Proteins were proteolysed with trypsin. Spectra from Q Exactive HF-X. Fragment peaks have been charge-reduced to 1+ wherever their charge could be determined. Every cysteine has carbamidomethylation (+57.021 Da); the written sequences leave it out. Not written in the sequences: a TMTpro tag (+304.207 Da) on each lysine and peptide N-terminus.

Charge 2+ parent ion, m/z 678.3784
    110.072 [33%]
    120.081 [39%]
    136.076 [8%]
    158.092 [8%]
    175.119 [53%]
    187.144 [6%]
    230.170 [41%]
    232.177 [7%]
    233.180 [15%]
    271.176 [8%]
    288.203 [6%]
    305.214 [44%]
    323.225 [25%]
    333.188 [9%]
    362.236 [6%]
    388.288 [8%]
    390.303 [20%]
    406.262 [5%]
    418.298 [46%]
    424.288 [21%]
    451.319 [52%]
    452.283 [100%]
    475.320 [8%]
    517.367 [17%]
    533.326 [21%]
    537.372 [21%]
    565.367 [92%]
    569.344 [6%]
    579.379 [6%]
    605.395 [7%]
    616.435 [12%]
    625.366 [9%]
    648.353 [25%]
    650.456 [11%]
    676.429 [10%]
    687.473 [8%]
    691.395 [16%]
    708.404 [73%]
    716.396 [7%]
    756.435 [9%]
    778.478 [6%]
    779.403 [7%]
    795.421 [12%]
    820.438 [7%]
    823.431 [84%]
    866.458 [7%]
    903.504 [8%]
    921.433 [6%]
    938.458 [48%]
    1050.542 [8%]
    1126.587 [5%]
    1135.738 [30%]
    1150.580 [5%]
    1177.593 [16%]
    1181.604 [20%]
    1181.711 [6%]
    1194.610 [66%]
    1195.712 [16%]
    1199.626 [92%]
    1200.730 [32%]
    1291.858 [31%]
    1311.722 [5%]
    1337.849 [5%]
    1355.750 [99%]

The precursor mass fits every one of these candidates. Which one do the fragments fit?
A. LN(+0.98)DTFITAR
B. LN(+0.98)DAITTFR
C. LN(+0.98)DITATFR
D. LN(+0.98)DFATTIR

D = LN(+0.98)DFATTIR. b and y ions matched: 8 for A, 8 for B, 8 for C and 10 for D.

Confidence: secure
Peak labels:
y1: 175.119
y2: 288.203
y6: 708.404
y7: 823.431
y8: 938.458
b1: 418.298
b2: 533.326
b3: 648.353
b4: 795.421
b5: 866.458
y1-NH3: 158.092
y2-NH3: 271.176
y8-NH3: 921.433
b7-H2O: 1050.542
a1: 390.303
prec: 1355.750
imm F: 120.081
intact tag: 305.214